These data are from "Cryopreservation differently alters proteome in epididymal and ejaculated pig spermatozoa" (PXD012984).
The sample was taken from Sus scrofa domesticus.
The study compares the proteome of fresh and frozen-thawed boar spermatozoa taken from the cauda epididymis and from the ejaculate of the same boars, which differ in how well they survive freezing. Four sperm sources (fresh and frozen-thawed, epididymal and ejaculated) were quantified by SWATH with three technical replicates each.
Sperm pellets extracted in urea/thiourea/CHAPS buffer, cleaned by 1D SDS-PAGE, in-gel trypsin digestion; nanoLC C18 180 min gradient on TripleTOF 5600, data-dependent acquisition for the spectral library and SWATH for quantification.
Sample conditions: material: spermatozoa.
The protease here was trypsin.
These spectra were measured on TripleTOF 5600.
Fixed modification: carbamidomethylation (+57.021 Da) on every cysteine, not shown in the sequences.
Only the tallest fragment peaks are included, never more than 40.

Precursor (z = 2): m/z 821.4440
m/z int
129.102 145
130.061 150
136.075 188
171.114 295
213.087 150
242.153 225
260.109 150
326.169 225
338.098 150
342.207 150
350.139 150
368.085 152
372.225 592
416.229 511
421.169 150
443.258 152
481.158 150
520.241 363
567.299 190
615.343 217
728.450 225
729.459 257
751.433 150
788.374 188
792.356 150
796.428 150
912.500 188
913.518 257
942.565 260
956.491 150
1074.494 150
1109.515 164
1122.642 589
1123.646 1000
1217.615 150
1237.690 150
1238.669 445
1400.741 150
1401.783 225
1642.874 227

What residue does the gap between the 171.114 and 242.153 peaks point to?
Difference 71.039, in line with alanine (A) (residue mass 71.037).

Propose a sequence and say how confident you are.
VAAYDPLDLQLAPQK (confident)

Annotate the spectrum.
372.23: y3; 1122.64: y10; 520.24: b5; 171.11: b2; 242.15: b3; 326.17: internal DPL; 136.08: imm(Y); 912.50: y8; 443.26: y4; 1237.69: y11; 1400.74: y12; 129.10: y1-H2O

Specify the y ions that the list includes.
y3, y4, y8, y10, y11 and y12.

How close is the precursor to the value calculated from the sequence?
Using the theoretical m/z of 821.4460, one obtains an error of -2.4 ppm.